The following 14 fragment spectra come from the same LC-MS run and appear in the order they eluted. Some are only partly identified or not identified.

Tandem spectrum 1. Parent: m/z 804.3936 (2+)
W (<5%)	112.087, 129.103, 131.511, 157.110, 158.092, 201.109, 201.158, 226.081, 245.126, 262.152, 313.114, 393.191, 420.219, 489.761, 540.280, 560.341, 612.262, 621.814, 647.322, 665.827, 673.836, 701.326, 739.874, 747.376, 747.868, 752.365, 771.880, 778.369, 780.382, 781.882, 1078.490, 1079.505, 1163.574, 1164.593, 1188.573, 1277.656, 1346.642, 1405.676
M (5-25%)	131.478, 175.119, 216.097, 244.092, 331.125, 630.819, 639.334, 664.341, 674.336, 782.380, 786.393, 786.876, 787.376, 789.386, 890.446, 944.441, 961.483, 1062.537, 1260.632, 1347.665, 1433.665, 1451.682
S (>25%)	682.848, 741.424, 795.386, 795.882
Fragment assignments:
- y1 +R, 175.119
- y2 +S, 262.152
- y4 +SA, 420.219
- y6 +PF, 664.341
- y9(2+) +ASR, 489.761
- y10(2+) +T, 540.280
- y12 +PT, 1277.656
- y12(2+), 639.334
- y13(2+) +S, 682.848
- y14(2+) +E, 747.376
- b2 +NE, 244.092
- b3 +S, 331.125
- b9, 944.441
- b11 +PF, 1188.573
- b13 +SA, 1346.642
- b14 +S, 1433.665
- y1-18, 157.110
- y1-17, 158.092
- y2-17, 245.126
- y6-17, 647.322
- y8-17, 890.446
- y9-17, 961.483
- y10-17, 1062.537
- y11-17, 1163.574
- y12-17, 1260.632
- y12-17(2+), 630.819
- y13-17, 1347.665
- y13-18(2+), 673.836
- y13-17(2+), 674.336
- b2-18, 226.081
- b3-18, 313.114
- b6-18, 612.262
- a2, 216.097
- a14, 1405.676
- p-18(2+), 795.386
- p-17(2+), 795.882
- immonium R-17, 112.087
Rank 1: NESPTTASRPFSASR
Match probability: 0.99

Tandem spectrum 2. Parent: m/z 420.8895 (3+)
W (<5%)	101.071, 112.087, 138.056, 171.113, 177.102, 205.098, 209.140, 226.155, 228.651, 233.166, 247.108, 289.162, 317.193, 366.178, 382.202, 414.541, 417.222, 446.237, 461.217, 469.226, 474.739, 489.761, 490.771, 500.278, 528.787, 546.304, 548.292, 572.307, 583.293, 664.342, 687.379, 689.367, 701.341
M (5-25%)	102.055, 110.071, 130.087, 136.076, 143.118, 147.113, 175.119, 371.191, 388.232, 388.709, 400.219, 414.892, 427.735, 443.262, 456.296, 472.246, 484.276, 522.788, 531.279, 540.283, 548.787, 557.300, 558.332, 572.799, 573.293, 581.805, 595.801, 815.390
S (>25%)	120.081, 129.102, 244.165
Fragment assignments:
- y1 +K, 147.113
- y2 +P, 244.165
- y4 +AQ, 443.262
- y5 +E, 572.307
- y6 +E, 701.341
- y7 +N, 815.390
- y8(2+) +K, 472.246
- y9(2+) +L, 528.787
- y10(2+) +G, 557.300
- b2 +FG, 205.098
- b6, 689.367
- y1-18, 129.102
- y1-17, 130.087
- y2-18, 226.155
- y10-18(2+), 548.292
- y10-17(2+), 548.787
- a2, 177.102
- p-18(3+), 414.892
- internal-GL-28, 143.118
- internal-GL, 171.113
- immonium Q, 101.071
- immonium E, 102.055
- immonium F, 120.081
Rank 1: FGLKNEEAQPK
Match probability: 0.99

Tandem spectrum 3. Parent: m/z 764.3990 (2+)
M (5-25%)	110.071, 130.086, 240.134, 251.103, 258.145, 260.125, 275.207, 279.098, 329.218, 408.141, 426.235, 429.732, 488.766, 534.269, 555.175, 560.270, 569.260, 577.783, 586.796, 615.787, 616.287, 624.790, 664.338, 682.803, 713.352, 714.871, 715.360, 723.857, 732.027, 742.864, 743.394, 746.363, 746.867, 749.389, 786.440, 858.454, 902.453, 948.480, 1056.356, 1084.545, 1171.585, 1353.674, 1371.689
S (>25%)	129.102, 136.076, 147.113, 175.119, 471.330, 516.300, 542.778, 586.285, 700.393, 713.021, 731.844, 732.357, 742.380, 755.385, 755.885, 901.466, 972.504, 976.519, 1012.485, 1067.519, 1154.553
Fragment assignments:
- y1 +R, 175.119
- y4 +NAR, 516.300
- y7 +QVD, 858.454
- y7(2+), 429.732
- y9 +PE, 1084.545
- y9(2+), 542.778
- y10 +S, 1171.585
- y12(2+) +GV, 664.338
- y13(2+) +T, 714.871
- b3 +VTG, 258.145
- b10, 1012.485
- b13 +NAR, 1353.674
- y9-17, 1067.519
- y9-17(2+), 534.269
- y10-17, 1154.553
- y10-17(2+), 577.783
- b3-18, 240.134
- b5-18, 426.235
- p-18(2+), 755.385
- p-17(2+), 755.885
- internal-PEQVD, 569.260
Rank 1: VTGVSPEQVDNARR
Match probability: 0.99

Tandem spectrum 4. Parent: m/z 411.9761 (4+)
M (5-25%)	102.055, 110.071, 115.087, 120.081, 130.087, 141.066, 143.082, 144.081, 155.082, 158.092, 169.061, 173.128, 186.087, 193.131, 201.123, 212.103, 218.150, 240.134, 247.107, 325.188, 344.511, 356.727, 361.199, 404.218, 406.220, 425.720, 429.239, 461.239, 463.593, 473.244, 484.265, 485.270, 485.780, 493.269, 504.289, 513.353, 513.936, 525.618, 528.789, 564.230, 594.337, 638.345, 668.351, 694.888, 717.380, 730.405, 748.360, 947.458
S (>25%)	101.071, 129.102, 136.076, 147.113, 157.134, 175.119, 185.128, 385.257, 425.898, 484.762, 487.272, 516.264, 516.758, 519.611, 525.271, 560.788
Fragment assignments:
- y1 +R, 175.119
- y3 +PL, 385.257
- y3(2+), 193.131
- y4 +K, 513.353
- y6(2+) +AQ, 356.727
- y10(2+), 638.345
- y10(3+), 425.898
- y11(2+) +L, 694.888
- y11(3+), 463.593
- y12(2+) +A, 730.405
- y12(3+), 487.272
- b2 +AN, 186.087
- b2-17, 169.061
- a2, 158.092
- internal-ALYR, 504.289
- immonium Q, 101.071
- immonium E, 102.055
- immonium Y, 136.076
Rank 1: ANALYREDAQKPLR
Match probability: 0.99

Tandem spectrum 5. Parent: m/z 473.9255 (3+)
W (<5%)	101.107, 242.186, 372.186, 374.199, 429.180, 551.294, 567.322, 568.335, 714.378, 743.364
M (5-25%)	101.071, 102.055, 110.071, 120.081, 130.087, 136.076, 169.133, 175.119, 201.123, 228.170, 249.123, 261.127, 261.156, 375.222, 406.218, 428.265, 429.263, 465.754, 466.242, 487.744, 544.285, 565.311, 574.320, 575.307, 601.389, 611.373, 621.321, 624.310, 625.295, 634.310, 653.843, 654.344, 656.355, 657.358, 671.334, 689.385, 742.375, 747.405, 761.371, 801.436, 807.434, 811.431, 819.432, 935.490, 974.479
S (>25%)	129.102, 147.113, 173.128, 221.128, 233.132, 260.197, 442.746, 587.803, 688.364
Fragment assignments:
- y1 +R, 175.119
- y3 +YQ, 466.242
- y4 +V, 565.311
- y6 +EL, 807.434
- y7 +Q, 935.490
- y10(2+) +NEK, 653.843
- b6, 742.375
- a6, 714.378
- immonium Q, 101.071
- immonium K, 101.107
- immonium E, 102.055
- immonium Y, 136.076
- y10(2+) isotope, 654.344
Rank 1: INEKQELVYQR
Match probability: 0.90

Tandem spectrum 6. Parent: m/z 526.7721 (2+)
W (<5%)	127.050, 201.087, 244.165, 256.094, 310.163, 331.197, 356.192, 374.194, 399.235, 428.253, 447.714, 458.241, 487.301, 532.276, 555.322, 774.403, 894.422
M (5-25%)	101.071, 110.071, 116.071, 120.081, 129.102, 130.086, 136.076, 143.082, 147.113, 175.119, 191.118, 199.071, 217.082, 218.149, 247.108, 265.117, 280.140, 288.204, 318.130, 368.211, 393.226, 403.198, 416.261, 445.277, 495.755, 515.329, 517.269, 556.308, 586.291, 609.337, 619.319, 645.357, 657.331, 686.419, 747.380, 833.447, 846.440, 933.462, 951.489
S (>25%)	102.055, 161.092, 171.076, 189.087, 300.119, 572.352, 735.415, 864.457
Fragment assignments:
- y1 +R, 175.119
- y2 +L, 288.204
- y3 +Q, 416.261
- y4 +V, 515.329
- y5 +G, 572.352
- y6 +Y, 735.415
- y6(2+), 368.211
- y7 +E, 864.457
- y8 +S, 951.489
- b2 +TS, 189.087
- b3 +E, 318.130
- y3-17, 399.235
- y5-17, 555.322
- y7-18, 846.440
- b2-18, 171.076
- b3-18, 300.119
- a2, 161.092
- internal-SE-18, 199.071
- internal-SE, 217.082
- immonium Q, 101.071
- immonium E, 102.055
- immonium Y, 136.076
Rank 1: TSEYGVQLR
Match probability: 0.99
Likely co-fragmented peptide: AAHLPEQM(ox)IQNIAK [z=3] - b2 143.082, y1 147.113, y2 218.149, b3 280.140, b4 393.226, y4 445.277, b6 619.319, y6 686.419, b7 747.380

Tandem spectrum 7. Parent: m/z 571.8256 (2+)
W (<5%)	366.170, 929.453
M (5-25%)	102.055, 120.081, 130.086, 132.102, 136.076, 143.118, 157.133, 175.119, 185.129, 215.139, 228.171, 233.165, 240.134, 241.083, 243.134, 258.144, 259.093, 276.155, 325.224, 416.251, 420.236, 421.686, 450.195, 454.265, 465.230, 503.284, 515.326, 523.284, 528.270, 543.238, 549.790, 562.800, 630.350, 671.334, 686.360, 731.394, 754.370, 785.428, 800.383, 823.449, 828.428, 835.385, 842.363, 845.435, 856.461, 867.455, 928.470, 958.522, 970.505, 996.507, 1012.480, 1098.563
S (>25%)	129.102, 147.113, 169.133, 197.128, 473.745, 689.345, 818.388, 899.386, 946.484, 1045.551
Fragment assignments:
- y1 +K, 147.113
- y4 +PTA, 416.251
- y6 +DV, 630.350
- y7 +T, 731.394
- y8 +N, 845.435
- y9 +I, 958.522
- b2 +AL, 185.129
- y1-18, 129.102
- y1-17, 130.086
- a2, 157.133
Rank 1: ALINTDVPTAK
Match probability: 0.90
Likely co-fragmented peptide: IEEELGANAVYGYKR [z=3] - y1 175.119, b2 243.134, y5 686.360, y6 785.428, y8 970.505, y10 1098.563

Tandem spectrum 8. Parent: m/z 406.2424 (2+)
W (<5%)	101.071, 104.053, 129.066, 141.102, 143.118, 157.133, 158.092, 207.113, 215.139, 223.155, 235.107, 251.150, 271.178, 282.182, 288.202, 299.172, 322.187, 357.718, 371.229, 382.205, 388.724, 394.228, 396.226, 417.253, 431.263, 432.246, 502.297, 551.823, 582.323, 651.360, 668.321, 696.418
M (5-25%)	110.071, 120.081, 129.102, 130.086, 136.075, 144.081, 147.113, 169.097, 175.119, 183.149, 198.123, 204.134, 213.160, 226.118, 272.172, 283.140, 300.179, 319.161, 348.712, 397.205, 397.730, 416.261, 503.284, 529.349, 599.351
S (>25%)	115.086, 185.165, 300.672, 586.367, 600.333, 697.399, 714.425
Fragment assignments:
- y1 +R, 175.119
- y2 +I, 288.202
- y3 +Q, 416.261
- y4 +I, 529.349
- b3 +NAP, 283.140
- b4 +I, 396.226
- y2-17, 271.178
- a2, 158.092
- p-17(2+), 397.730
- immonium Q, 101.071
Rank 1: NAPIQIR
Match probability: 0.75

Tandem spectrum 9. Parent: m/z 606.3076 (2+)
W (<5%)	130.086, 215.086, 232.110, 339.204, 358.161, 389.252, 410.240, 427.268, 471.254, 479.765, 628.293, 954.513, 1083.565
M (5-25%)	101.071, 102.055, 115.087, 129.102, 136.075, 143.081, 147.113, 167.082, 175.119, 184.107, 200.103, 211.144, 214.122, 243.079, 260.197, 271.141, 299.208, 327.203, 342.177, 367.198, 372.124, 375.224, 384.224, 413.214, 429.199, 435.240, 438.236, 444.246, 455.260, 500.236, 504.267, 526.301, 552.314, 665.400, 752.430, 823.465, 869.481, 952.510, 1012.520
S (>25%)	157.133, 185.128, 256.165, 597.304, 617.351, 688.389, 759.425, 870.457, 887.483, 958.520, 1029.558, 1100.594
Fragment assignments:
- y1 +R, 175.119
- y3 +TL, 389.252
- y4 +Y, 552.314
- y5 +L, 665.400
- y6 +S, 752.430
- y7 +A, 823.465
- y8 +E, 952.510
- b2-17, 243.079
- b3-17, 372.124
- a1, 101.071
- a2, 232.110
- p-18(2+), 597.304
- immonium E, 102.055
- immonium Y, 136.075
Rank 1: QMEASLYTLR
Match probability: 0.90

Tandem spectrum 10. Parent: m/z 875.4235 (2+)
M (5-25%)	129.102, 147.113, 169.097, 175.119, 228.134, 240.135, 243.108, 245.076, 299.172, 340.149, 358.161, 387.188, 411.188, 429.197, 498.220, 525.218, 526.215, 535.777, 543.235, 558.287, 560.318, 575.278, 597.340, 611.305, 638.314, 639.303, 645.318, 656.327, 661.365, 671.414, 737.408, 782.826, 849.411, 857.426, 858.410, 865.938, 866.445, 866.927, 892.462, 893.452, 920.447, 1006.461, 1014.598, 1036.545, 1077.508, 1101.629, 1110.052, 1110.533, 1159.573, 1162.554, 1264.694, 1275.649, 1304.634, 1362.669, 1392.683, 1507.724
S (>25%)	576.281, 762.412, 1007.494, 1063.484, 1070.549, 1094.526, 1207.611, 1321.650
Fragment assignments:
- y1 +R, 175.119
- y5, 560.318
- y6 +T, 661.365
- y7 +T, 762.412
- y8 +M, 893.452
- y9 +N, 1007.494
- y10 +S, 1094.526
- y11 +L, 1207.611
- y12 +N, 1321.650
- y13 +A, 1392.683
- b2 +ED, 245.076
- b3 +L, 358.161
- b4 +A, 429.197
- b5 +N, 543.235
- b6 +L, 656.327
- y10-17, 1077.508
- y12-17, 1304.634
- b3-18, 340.149
- b4-18, 411.188
- b5-17, 526.215
- b6-18, 638.314
- b6-17, 639.303
- internal-NL, 228.134
- internal-LAN, 299.172
Rank 1: EDLANLSNMTTSNAIR
Match probability: 0.99
Likely co-fragmented peptide: NGAFSLVGGGDSVAC(cam)VNK [z=2] - y1 147.113, b3 243.108, y10 1006.461, y11 1063.484, y12 1162.554, y14 1362.669

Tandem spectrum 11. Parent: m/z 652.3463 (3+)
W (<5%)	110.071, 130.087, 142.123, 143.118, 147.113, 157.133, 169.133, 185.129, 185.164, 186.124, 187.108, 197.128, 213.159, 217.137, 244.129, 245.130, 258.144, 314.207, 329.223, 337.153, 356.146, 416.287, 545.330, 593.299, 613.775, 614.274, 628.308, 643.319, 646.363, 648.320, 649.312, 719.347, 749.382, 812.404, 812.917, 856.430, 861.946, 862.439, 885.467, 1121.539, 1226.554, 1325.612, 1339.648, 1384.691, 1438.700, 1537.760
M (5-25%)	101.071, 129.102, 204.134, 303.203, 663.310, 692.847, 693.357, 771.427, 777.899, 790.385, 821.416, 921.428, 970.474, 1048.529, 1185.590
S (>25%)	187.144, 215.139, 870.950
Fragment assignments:
- y1 +K, 147.113
- y2 +G, 204.134
- y3 +V, 303.203
- y4 +L, 416.287
- y5 +E, 545.330
- y7 +PE, 771.427
- y8 +N, 885.467
- y9 +Y, 1048.529
- y10 +H, 1185.590
- y10(2+), 593.299
- y12 +AQ, 1384.691
- y12(2+), 692.847
- y13(2+) +I, 749.382
- y14(2+) +G, 777.899
- y15(2+) +S, 821.416
- y16(2+) +V, 870.950
- b2 +TI, 215.139
- b3 +V, 314.207
- y1-18, 129.102
- y1-17, 130.087
- y2-18, 186.124
- y2-17, 187.108
- y11-18(2+), 648.320
- y14-17, 1537.760
- y15-18(2+), 812.404
- y16-18(2+), 861.946
- y16-17(2+), 862.439
- b2-18, 197.128
- a2, 187.144
- internal-IV-28, 185.164
- internal-IV, 213.159
- internal-VSG, 244.129
- internal-SGI, 258.144
- internal-PEE, 356.146
- immonium Q, 101.071
- immonium H, 110.071
Rank 1: TIVSGIAQHYNPEELVGK
Match probability: 0.99
Likely co-fragmented peptide: IASIMAGEGMLGR [z=2] - b2 185.129, y7 719.347, y8 790.385, y9 921.428, y11 1121.539

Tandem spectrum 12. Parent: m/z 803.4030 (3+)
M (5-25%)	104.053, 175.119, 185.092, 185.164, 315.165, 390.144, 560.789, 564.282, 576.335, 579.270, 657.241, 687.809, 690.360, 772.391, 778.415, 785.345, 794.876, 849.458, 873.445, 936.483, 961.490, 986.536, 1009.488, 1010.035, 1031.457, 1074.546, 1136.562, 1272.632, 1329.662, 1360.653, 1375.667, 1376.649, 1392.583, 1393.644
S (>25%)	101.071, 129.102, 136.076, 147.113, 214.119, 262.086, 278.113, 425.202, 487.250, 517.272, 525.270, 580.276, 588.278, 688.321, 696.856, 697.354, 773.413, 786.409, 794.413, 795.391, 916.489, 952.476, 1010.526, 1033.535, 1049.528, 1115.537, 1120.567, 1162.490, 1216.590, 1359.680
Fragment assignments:
- y1 +K, 147.113
- y5, 564.282
- y7 +TL, 778.415
- y8 +A, 849.458
- y9 +S, 936.483
- y10 +P, 1033.535
- y10(2+), 517.272
- y11 +S, 1120.567
- y11(2+), 560.789
- y19(2+), 1010.035
- b2 +M(ox)N, 262.086
- b3 +Q, 390.144
- b10(2+), 588.278
- b12 +LS, 1375.667
- y1-18, 129.102
- b10-18(2+), 579.270
- internal-LNS, 315.165
- immonium Q, 101.071
- immonium M, 104.053
Rank 1: M(ox)NQLSDRLNSLSPSATLAMSQK
Match probability: 0.90

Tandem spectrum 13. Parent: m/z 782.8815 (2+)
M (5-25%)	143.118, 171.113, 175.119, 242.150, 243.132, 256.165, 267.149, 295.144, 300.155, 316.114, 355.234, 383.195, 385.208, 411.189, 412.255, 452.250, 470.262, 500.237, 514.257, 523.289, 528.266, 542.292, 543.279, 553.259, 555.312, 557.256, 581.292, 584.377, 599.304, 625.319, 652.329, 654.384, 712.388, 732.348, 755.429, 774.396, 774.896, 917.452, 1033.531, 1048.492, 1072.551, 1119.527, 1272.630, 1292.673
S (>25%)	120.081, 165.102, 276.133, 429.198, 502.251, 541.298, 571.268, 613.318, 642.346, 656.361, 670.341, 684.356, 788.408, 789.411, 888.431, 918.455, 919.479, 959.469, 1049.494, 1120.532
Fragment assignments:
- y1 +R, 175.119
- y7, 788.408
- y8 +E, 917.452
- y9 +M, 1048.492
- y10 +A, 1119.527
- b2 +GI, 171.113
- a2, 143.118
- immonium F, 120.081
Rank 1: GIFQAMEGC(cam)PVTVR
Match probability: 0.90

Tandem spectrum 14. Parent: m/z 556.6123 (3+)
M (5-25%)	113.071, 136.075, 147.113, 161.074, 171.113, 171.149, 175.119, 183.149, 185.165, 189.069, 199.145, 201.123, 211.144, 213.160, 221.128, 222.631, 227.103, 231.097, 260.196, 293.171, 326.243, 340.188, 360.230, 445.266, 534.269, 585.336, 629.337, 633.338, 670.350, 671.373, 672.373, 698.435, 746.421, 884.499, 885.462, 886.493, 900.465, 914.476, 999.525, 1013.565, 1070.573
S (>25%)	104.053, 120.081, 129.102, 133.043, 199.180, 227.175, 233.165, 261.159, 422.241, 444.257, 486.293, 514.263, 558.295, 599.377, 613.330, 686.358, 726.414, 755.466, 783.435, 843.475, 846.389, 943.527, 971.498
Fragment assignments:
- y1 +R, 175.119
- y4 +PAT, 444.257
- y4(2+), 222.631
- y5 +N, 558.295
- y6 +A, 629.337
- y7 +G, 686.358
- y8 +C(cam), 846.389
- b2 +LF, 261.159
- b3 +V, 360.230
- a2, 233.165
- immonium F, 120.081
- immonium C(cam), 133.043
Rank 1: LFVVDTFC(cam)GANPATR
Match probability: 0.99
Likely co-fragmented peptide: LRDEVIGMGVLPEIK [z=3] - y1 147.113, y2 260.196, y4 486.293, b4 514.263, y5 599.377, b5 613.330, b6 726.414, y7 755.466, b7 783.435, b8 914.476, y9 943.527, b9 971.498, b10 1070.573

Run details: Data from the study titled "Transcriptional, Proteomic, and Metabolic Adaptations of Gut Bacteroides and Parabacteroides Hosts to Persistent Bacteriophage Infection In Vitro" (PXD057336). Digestion of the proteins employed trypsin. Instrument = Orbitrap Exploris 480; fragmentation = HCD.